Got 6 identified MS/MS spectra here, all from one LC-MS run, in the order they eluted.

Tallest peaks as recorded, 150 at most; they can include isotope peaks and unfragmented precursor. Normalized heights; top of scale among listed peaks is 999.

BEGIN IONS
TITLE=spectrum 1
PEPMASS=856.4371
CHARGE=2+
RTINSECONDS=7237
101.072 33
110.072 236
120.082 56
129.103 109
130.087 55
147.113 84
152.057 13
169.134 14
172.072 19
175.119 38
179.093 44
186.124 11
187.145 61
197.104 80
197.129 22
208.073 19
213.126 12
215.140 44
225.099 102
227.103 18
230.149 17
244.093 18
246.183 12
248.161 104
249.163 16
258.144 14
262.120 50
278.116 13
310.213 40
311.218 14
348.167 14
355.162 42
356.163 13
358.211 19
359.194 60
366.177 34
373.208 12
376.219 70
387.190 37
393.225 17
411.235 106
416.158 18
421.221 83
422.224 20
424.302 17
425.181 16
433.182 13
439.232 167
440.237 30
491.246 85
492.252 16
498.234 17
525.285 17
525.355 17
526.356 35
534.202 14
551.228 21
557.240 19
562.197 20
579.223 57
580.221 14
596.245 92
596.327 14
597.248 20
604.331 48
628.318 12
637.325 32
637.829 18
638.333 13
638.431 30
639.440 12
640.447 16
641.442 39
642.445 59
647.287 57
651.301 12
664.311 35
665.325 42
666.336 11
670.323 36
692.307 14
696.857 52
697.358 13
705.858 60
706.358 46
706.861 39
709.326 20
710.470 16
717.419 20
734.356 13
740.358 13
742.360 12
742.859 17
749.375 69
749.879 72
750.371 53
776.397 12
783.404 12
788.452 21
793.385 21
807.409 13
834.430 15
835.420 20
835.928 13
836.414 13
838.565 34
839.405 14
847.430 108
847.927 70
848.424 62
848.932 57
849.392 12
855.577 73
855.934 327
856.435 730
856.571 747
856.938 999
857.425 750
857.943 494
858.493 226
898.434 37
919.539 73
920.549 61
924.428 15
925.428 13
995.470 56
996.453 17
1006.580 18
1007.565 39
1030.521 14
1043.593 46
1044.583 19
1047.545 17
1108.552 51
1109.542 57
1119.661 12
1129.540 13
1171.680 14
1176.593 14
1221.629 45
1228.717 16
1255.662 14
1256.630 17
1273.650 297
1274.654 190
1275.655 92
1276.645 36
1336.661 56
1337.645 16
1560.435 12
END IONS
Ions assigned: imm. Q at 101.072, imm. H at 110.072, y1-H2O at 129.103, y1-NH3 at 130.087, y1 at 147.113, a2 at 187.145, internal-SH-CO at 197.104, b2-H2O at 197.129, b2 at 215.140, internal-SH at 225.099, internal-PQ(+0.98) at 227.103, y2-H2O at 230.149, internal-DQ at 244.093, y2 at 248.161, y2 iso1 at 249.163, internal-PQ(+0.98)Q at 355.162, internal-PQ(+0.98)Q iso1 at 356.163, y3-H2O at 358.211, y3-NH3 at 359.194, y3 at 376.219, a4 at 411.235, b4-H2O at 421.221, b4-H2O iso1 at 422.224, b4 at 439.232, b4 iso1 at 440.237, y4 at 491.246, y4 iso1 at 492.252, b9^2 at 498.234, internal-PQ(+0.98)QMA at 557.240, y5 at 604.331, y11-H2O^2 at 628.318, y11^2 at 637.325, y11^2 iso1 at 637.829, y11^2 iso2 at 638.333, b6 at 665.325, internal-PQ(+0.98)QMAL at 670.323, y12-H2O^2 at 696.857, y12-H2O^2 iso1 at 697.358, y12^2 at 705.858, y12^2 iso1 at 706.358, y12^2 iso2 at 706.861, y6 at 717.419, y13-H2O^2 at 740.358, y13^2 at 749.375, y13^2 iso1 at 749.879, y7 at 788.452, b7 at 793.385, parent-H2O^2 at 847.430, parent-H2O^2 iso1 at 847.927, parent-H2O^2 iso2 at 848.424, parent-H2O^2 iso3 at 848.932, parent^2 at 856.435, parent^2 iso1 at 856.938, b8 at 924.428, b8 iso1 at 925.428, b9 at 995.470, y9-NH3 at 1030.521, y9 at 1047.545, b10 at 1108.552, y10 at 1176.593, b11 at 1221.629, y11-NH3 at 1256.630, y11 at 1273.650, y11 iso1 at 1274.654, y11 iso2 at 1275.655, b12 at 1336.661
Best candidate: TLSHPQ(+0.98)QMALLDQTK
Probability: 98%
Other contenders: none found
Chemical formula: C73H122N20O25S
Precursor mass error: -0.8 ppm
Bonds covered: 13 of 14
Order not fixed by the main ion series: T1-L2

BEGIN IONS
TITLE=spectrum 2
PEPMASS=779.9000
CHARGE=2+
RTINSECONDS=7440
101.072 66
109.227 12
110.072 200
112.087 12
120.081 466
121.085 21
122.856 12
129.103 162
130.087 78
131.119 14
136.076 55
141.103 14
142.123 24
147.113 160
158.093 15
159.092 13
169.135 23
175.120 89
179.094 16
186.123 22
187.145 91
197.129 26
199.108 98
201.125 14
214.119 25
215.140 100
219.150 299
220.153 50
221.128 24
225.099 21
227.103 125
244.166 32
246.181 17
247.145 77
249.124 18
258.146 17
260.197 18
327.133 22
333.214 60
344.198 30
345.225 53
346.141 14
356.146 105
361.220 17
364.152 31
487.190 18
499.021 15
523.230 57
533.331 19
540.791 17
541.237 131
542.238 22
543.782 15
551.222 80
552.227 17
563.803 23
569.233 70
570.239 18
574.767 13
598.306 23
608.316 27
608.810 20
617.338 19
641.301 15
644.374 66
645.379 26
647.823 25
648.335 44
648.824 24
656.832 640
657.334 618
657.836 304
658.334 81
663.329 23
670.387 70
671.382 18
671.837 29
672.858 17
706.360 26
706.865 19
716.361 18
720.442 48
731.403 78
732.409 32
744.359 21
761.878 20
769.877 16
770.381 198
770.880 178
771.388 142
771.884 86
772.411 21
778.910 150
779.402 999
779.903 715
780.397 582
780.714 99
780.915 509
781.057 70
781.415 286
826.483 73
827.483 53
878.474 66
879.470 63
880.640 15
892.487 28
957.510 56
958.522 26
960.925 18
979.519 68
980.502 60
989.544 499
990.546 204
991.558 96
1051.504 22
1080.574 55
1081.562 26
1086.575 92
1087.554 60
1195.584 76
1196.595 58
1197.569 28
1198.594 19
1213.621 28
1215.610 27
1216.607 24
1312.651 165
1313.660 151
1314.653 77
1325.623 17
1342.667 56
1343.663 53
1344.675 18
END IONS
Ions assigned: imm. H at 110.072, imm. F at 120.081, imm. F iso1 at 121.085, y1-H2O at 129.103, y1-NH3 at 130.087, y1 at 147.113, internal-VP-CO at 169.135, internal-VP at 197.129, internal-PQ(+0.98)-CO at 199.108, internal-TV at 201.125, a2 at 219.150, a2 iso1 at 220.153, internal-PQ(+0.98) at 227.103, y2 at 246.181, b2 at 247.145, y3 at 333.214, b3 at 344.198, internal-PQ(+0.98)E at 356.146, internal-PQ(+0.98)EM at 487.190, y5 at 533.331, y10^2 at 543.782, y11^2 at 608.316, y12-H2O^2 at 647.823, y12^2 at 656.832, y12^2 iso1 at 657.334, y12^2 iso2 at 657.836, y12^2 iso3 at 658.334, y6 at 670.387, y13^2 at 706.360, y13^2 iso1 at 706.865, parent^2 at 779.903, y8 at 826.483, y8 iso1 at 827.483, y9 at 957.510, y9 iso1 at 958.522, y10 at 1086.575, y11-H2O at 1197.569, y11-NH3 at 1198.594, y11 at 1215.610, y11 iso1 at 1216.607, y12 at 1312.651, y12 iso1 at 1313.660, y12 iso2 at 1314.653
Best candidate: FVPQ(+0.98)EMGVHTVSVK
Probability: 99%
Other contenders: none found
Chemical formula: C70H111N17O21S
Precursor mass error: -0.4 ppm
Bonds covered: 11 of 13
Order not fixed by the main ion series: G7-V8, T10-V11

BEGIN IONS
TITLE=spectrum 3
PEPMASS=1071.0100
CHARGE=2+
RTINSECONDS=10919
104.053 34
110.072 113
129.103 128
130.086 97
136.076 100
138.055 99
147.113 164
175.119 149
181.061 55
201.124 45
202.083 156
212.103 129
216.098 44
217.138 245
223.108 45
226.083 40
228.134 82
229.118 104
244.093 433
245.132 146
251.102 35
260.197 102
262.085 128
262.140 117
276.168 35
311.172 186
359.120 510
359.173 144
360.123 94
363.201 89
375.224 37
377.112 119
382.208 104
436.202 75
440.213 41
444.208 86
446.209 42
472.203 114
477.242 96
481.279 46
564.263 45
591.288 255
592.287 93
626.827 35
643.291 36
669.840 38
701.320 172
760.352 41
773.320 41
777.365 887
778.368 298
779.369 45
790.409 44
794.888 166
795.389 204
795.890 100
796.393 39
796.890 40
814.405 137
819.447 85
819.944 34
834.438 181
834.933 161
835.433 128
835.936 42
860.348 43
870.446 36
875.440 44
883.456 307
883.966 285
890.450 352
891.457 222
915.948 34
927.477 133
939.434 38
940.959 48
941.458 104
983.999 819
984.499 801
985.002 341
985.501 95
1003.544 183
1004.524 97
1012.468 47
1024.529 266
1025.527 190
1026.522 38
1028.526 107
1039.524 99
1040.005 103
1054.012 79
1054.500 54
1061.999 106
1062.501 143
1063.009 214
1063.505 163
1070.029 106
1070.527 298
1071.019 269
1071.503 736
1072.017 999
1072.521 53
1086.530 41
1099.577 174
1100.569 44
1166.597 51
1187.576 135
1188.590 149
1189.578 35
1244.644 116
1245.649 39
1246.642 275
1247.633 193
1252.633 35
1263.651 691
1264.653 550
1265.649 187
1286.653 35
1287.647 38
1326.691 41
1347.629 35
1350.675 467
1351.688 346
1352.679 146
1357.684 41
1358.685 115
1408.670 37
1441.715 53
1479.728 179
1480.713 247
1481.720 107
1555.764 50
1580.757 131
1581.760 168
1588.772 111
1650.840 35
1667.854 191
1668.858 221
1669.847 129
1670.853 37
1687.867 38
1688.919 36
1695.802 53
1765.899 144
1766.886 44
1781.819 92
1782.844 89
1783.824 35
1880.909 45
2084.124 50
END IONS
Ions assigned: imm. M at 104.053, imm. Y at 136.076, y1 at 175.119, a2 at 217.138, b2 at 245.132, y2 at 276.168, b3 at 359.173, y3 at 363.201, b4 at 446.209, y4 at 477.242, y5 at 591.288, y5 iso1 at 592.287, b7-H2O at 773.320, y6 at 777.365, y6 iso1 at 778.368, y6 iso2 at 779.369, b8-H2O at 860.348, y7 at 890.450, y7 iso1 at 891.457, y8 at 1003.544, parent-H2O^2 at 1061.999, parent-H2O^2 iso1 at 1062.501, parent-H2O^2 iso2 at 1063.009, parent-H2O^2 iso3 at 1063.505, y9 at 1166.597, y10 at 1263.651, y10 iso1 at 1264.653, y10 iso2 at 1265.649, b12-NH3 at 1347.629, y11 at 1350.675, y11 iso1 at 1351.688, y12 at 1479.728, y13 at 1580.757, y13 iso1 at 1581.760, y14 at 1695.802, y15 at 1782.844
Best candidate: MLNSN(+0.98)TESPYLIWNNSTR
Probability: 85%
Other contenders: something else 15%
Chemical formula: C92H141N25O32S
Precursor mass error: +7.4 ppm
Bonds covered: 16 of 17
Order not fixed by the main ion series: M1-L2

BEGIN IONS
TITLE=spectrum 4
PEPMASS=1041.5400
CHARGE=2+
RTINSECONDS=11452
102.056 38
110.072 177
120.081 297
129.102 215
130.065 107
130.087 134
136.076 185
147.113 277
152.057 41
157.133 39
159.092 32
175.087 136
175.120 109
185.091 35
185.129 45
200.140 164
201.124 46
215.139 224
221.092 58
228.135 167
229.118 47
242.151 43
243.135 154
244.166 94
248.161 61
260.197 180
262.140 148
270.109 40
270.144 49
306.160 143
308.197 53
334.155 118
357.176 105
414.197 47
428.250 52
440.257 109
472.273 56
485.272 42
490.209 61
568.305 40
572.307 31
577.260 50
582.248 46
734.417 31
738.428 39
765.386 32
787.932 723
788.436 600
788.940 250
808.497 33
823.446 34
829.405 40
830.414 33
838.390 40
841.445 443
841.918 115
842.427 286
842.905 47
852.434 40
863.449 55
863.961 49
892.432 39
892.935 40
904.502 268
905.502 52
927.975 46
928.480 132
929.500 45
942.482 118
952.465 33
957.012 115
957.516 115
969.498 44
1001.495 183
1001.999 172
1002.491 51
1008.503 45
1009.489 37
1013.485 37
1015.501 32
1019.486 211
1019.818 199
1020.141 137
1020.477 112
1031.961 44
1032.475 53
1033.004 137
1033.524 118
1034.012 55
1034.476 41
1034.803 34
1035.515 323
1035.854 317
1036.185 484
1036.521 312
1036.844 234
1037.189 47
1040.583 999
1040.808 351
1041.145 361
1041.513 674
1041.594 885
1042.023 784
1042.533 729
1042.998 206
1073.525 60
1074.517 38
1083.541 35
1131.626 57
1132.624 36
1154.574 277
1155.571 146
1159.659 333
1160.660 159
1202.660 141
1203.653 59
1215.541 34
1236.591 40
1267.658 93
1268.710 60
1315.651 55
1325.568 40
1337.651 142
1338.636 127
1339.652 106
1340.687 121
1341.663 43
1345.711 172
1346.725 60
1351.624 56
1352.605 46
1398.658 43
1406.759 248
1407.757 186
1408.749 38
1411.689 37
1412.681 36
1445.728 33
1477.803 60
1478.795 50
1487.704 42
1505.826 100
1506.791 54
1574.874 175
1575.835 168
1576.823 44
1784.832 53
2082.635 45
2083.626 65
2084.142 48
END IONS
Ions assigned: imm. F at 120.081, y1-H2O at 129.102, y1-NH3 at 130.087, y1 at 147.113, imm. W at 159.092, y2 at 260.197, a2 at 306.160, internal-PPL at 308.197, b2 at 334.155, internal-QDI at 357.176, y4-H2O at 485.272, b4-H2O at 490.209, y5-H2O at 572.307, internal-PGPSQD at 582.248, y15^2 at 787.932, y15^2 iso1 at 788.436, y15^2 iso2 at 788.940, y8-H2O at 823.446, y8 at 841.445, b8 at 928.480, y9-NH3 at 952.465, y9 at 969.498, parent-NH3^2 at 1033.004, y11 at 1154.574, y11 iso1 at 1155.571, y12 at 1267.658, y14 at 1477.803, y14 iso1 at 1478.795, y15 at 1574.874
Best candidate: FWSSPPLLGQQPGPSQDIK
Probability: 99%
Other contenders: none found
Chemical formula: C96H144N24O28
Precursor mass error: +3.5 ppm
Bonds covered: 9 of 18
Order not fixed by the main ion series: F1-W2, P6-L7, G9-Q10, P12-D17

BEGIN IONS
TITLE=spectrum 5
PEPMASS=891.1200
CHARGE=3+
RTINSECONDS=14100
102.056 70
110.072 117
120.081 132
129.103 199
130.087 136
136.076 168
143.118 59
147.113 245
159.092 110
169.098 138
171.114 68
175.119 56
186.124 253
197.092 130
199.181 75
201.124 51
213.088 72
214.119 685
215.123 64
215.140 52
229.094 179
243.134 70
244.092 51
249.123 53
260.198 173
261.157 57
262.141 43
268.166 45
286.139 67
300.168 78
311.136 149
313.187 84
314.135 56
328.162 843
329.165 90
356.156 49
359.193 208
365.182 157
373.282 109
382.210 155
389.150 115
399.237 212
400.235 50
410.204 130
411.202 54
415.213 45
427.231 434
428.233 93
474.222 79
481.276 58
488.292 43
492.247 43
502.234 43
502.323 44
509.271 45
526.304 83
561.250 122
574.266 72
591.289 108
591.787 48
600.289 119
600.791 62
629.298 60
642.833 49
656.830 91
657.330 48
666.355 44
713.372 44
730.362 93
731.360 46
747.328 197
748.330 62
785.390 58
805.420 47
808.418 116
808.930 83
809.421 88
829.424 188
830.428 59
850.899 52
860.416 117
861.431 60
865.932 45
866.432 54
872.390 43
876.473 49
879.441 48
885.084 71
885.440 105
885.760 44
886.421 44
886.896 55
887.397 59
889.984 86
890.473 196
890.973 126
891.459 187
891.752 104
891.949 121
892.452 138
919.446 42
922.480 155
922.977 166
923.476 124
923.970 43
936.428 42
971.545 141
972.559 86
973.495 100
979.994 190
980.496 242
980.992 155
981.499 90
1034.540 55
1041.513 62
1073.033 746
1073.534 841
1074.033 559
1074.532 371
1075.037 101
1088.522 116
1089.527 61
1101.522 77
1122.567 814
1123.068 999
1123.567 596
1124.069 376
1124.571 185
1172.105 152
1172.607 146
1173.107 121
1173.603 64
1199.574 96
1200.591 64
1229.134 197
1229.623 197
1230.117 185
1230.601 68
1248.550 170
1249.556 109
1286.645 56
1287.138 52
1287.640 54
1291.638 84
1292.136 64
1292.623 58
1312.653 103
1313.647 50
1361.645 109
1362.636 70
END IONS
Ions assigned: imm. E at 102.056, y1-H2O at 129.103, y1-NH3 at 130.087, y1 at 147.113, imm. W at 159.092, a2 at 186.124, b2-NH3 at 197.092, b2 at 214.119, b2 iso1 at 215.123, internal-TL at 215.140, internal-NN at 229.094, internal-LE at 243.134, y2 at 260.198, a3 at 300.168, b3-NH3 at 311.136, internal-NVV at 313.187, b3 at 328.162, b3 iso1 at 329.165, y3 at 373.282, a4 at 399.237, b4-NH3 at 410.204, b4 at 427.231, b4 iso1 at 428.233, y4 at 502.323, b5-NH3 at 509.271, b5 at 526.304, y13^2 at 808.418, y14^2 at 865.932, y14^2 iso1 at 866.432, y15^2 at 922.480, y15^2 iso1 at 922.977, y15^2 iso2 at 923.476, y15^2 iso3 at 923.970, y16^2 at 979.994, y16^2 iso1 at 980.496, y16^2 iso2 at 980.992, y16^2 iso3 at 981.499, y17^2 at 1073.033, y17^2 iso1 at 1073.534, y17^2 iso2 at 1074.033, y17^2 iso3 at 1074.532, y18^2 at 1122.567, y18^2 iso1 at 1123.068, y18^2 iso2 at 1123.567, y18^2 iso3 at 1124.069, y19^2 at 1172.105, y19^2 iso1 at 1172.607, y19^2 iso2 at 1173.107, y19^2 iso3 at 1173.603, y20^2 at 1229.134, b11-NH3 at 1291.638
Best candidate: VNNVVWDLDRPLEEDC(+57.02)TLELLK selected as M+1
Probability: 90%
Other contenders: none found
Chemical formula: C117H188N30O39S
Bonds covered: 12 of 21
Order not fixed by the main ion series: V1-N2, R10-L18

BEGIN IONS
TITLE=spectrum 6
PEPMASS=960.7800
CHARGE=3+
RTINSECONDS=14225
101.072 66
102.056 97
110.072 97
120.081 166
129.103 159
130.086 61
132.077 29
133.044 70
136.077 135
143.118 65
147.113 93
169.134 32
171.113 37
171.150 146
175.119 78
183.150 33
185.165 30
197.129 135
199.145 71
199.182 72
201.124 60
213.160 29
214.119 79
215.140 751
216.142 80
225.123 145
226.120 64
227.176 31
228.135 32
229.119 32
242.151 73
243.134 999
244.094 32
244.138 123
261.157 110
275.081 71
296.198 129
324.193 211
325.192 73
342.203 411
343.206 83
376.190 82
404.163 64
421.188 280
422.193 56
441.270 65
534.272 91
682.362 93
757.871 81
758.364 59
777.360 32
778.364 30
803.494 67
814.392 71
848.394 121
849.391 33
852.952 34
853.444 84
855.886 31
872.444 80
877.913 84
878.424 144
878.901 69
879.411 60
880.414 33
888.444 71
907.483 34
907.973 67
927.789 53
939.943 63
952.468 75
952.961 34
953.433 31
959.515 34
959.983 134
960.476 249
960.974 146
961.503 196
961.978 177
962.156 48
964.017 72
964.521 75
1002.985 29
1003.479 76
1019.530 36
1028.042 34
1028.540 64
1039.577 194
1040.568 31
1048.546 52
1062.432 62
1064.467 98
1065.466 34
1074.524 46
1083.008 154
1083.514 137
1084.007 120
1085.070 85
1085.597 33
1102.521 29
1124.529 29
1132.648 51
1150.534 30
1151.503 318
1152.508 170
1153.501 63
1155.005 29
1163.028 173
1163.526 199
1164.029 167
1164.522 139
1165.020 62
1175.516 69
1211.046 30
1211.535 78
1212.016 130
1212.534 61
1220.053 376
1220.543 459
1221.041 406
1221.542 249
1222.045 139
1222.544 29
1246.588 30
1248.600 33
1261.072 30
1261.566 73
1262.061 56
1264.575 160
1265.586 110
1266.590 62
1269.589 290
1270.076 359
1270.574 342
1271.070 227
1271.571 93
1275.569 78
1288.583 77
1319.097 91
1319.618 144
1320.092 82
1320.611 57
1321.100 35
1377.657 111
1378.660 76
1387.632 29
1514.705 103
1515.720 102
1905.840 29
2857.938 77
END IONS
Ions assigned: a1 at 102.056, imm. H at 110.072, imm. F at 120.081, y1-H2O at 129.103, y1-NH3 at 130.086, imm. C(cam) at 133.044, y1 at 147.113, internal-VV-CO at 171.150, internal-LV-CO at 185.165, internal-VV at 199.145, internal-LI-CO at 199.182, internal-IS at 201.124, internal-LV at 213.160, internal-VN at 214.119, a2 at 215.140, a2 iso1 at 216.142, b2-H2O at 225.123, internal-LI at 227.176, b2 at 243.134, internal-NE at 244.094, b2 iso1 at 244.138, y2 at 261.157, internal-NC(+57.02) at 275.081, b3-H2O at 324.193, b3 at 342.203, b3 iso1 at 343.206, y3-NH3 at 404.163, y3 at 421.188, y3 iso1 at 422.193, b4 at 441.270, y4 at 534.272, y13^2 at 757.871, y6 at 777.360, y6 iso1 at 778.364, y7 at 848.394, y7 iso1 at 849.391, y16^2 at 952.468, y17^2 at 1002.985, y17^2 iso1 at 1003.479, y9 at 1064.467, y9 iso1 at 1065.466, y18^2 at 1083.008, y18^2 iso1 at 1083.514, y18^2 iso2 at 1084.007, y10 at 1151.503, y10 iso1 at 1152.508, y10 iso2 at 1153.501, y19^2 at 1163.028, y19^2 iso1 at 1163.526, y19^2 iso2 at 1164.029, y19^2 iso3 at 1164.522, y20-H2O^2 at 1211.046, y20-NH3^2 at 1211.535, y20^2 at 1220.053, y11-H2O at 1246.588, y21-NH3^2 at 1261.072, y21-NH3^2 iso1 at 1261.566, y21-NH3^2 iso2 at 1262.061, y11 at 1264.575, y11 iso1 at 1265.586, y11 iso2 at 1266.590, y21^2 at 1269.589, y22^2 at 1319.097, y12 at 1377.657, y12 iso1 at 1378.660
Best candidate: ELVVNC(+57.02)C(+57.02)TEFIHLISSEANEIC(+57.02)NK selected as M+1
Probability: 90%
Other contenders: none found
Chemical formula: C121H195N33O42S3
Bonds covered: 18 of 23
Order not fixed by the main ion series: E1-L2, E9-I11, S16-E17, N19-E20

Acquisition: The sample was taken from Homo sapiens. Recorded for this sample: material: cells; extract: HLA class I bound peptides (immunoprecipitation); fraction: SCX fraction 2. How were the ions fragmented? By HCD.